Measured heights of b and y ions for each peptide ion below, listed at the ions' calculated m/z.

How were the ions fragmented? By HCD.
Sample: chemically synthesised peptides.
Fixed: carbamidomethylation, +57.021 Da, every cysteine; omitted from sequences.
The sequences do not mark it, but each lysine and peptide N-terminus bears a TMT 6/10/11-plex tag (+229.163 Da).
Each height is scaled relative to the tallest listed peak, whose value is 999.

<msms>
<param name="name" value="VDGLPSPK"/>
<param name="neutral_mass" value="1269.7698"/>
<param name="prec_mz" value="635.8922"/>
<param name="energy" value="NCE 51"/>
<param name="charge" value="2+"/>
<mass>329.239 376.276 444.266 473.328 501.287 560.361 614.371 657.413 711.424</mass>
<I>250 310 999 639 769 110 140 110 20</I>
<assignment>"b1" "y1" "b2" "y2" "b3" "y3" "b4" "y4" "b5"</assignment>
</msms>

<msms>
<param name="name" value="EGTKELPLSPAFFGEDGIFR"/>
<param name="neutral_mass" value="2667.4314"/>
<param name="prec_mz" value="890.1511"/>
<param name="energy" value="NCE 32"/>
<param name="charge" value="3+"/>
<mass>175.119 322.187 359.213 437.774 492.293 502.295 558.837 607.363 628.309 663.905 671.825 707.421 736.362 755.948 776.893 791.466 793.384 865.000 874.540 938.535 940.452 967.045 1003.582 1031.567 1087.521 1089.080 1116.667 1155.620 1158.558 1247.667 1255.611 1326.803 1342.643 1413.835 1455.727 1552.779</mass>
<I>80 30 70 60 450 549 999 190 90 500 30 649 20 20 40 170 130 120 20 40 120 10 70 30 80 80 110 30 60 20 270 30 100 30 20 90</I>
<assignment>"y1" "y2" "b1" "b4++" "y4" "b5++" "b6++" "b7++" "y11++" "b8++" "y12++" "b9++" "y6" "b10++" "y14++" "b11++" "y7" "b12++" "b4" "b13++" "y8" "b14++" "b5" "b15++" "y9" "b16++" "b6" "y19++" "y10" "b19++" "y11" "b8" "y12" "b9" "y13" "y14"</assignment>
</msms>

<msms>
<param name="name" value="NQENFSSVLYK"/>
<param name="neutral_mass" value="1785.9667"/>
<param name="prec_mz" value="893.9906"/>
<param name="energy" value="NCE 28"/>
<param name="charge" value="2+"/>
<mass>344.213 376.276 472.272 539.339 601.314 652.423 715.357 722.388 751.492 838.524 862.426 925.556 949.458 1036.490 1072.624 1135.558 1186.667 1248.642 1315.710 1411.706 1443.768</mass>
<I>370 999 230 799 619 669 310 100 180 220 390 509 240 120 200 370 440 579 240 430 170</I>
<assignment>"b1" "y1" "b2" "y2" "b3" "y3" "b4" "y10++" "y4" "y5" "b5" "y6" "b6" "b7" "y7" "b8" "y8" "b9" "y9" "b10" "y10"</assignment>
</msms>

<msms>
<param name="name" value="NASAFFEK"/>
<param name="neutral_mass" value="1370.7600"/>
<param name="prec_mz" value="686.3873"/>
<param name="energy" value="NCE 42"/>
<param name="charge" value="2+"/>
<mass>344.213 376.276 415.250 502.282 505.318 573.319 652.387 720.388 799.455 867.456 870.492 957.524 996.499 1028.561</mass>
<I>999 709 470 569 270 500 240 320 150 110 80 80 80 60</I>
<assignment>"b1" "y1" "b2" "b3" "y2" "b4" "y3" "b5" "y4" "b6" "y5" "y6" "b7" "y7"</assignment>
</msms>

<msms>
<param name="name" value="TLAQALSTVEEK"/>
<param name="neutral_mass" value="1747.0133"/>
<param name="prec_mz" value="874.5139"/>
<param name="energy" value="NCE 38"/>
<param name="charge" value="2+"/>
<mass>331.218 376.276 444.302 505.318 515.339 634.361 643.398 714.435 733.429 827.519 834.477 914.551 921.509 1015.599 1034.593 1105.630 1114.667 1243.710 1304.726 1372.752 1417.810</mass>
<I>979 919 859 549 829 529 999 919 310 460 330 240 589 160 420 320 100 100 190 70 120</I>
<assignment>"b1" "y1" "b2" "y2" "b3" "y3" "b4" "b5" "y4" "b6" "y5" "b7" "y6" "b8" "y7" "y8" "b9" "b10" "y10" "b11" "y11"</assignment>
</msms>

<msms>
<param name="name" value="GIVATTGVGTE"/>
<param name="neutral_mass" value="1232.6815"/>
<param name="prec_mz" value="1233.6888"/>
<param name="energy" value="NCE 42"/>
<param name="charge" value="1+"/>
<mass>148.060 249.108 287.192 400.276 499.344 570.381 671.429 772.477 829.498</mass>
<I>20 10 709 999 719 450 170 60 80</I>
<assignment>"y1" "y2" "b1" "b2" "b3" "b4" "b5" "b6" "b7"</assignment>
</msms>

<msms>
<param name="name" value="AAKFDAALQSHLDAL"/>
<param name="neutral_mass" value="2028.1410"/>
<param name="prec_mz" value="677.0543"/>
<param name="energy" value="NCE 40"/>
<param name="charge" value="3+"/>
<mass>132.102 203.139 301.207 365.255 372.244 438.789 496.302 531.821 567.340 623.882 687.911 729.502 731.427 991.598 1062.635 1133.672 1246.756</mass>
<I>20 30 60 40 30 20 689 370 999 549 490 20 220 30 20 30 30</I>
<assignment>"y1" "y2" "b1" "b3++" "b2" "b4++" "b5++" "b6++" "b7++" "b8++" "b9++" "b3" "b10++" "b5" "b6" "b7" "b8"</assignment>
</msms>

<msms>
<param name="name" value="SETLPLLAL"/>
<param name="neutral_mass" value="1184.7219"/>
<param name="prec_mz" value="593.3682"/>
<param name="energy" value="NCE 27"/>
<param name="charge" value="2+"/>
<mass>132.102 203.139 316.223 526.360 660.377 869.534 870.513 983.597 1054.635</mass>
<I>50 240 50 70 529 30 999 290 40</I>
<assignment>"y1" "y2" "y3" "y5" "b4" "y8" "b6" "b7" "b8"</assignment>
</msms>

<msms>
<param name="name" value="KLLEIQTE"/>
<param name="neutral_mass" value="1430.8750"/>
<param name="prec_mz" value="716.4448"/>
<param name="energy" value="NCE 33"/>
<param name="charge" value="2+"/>
<mass>148.060 249.108 377.167 471.823 528.365 587.428 592.394 642.918 700.512 813.596 942.639 1055.723 1183.781</mass>
<I>50 130 50 649 430 50 999 340 40 50 160 110 50</I>
<assignment>"y1" "y2" "y3" "b4++" "b5++" "b1" "b6++" "b7++" "b2" "b3" "b4" "b5" "b6"</assignment>
</msms>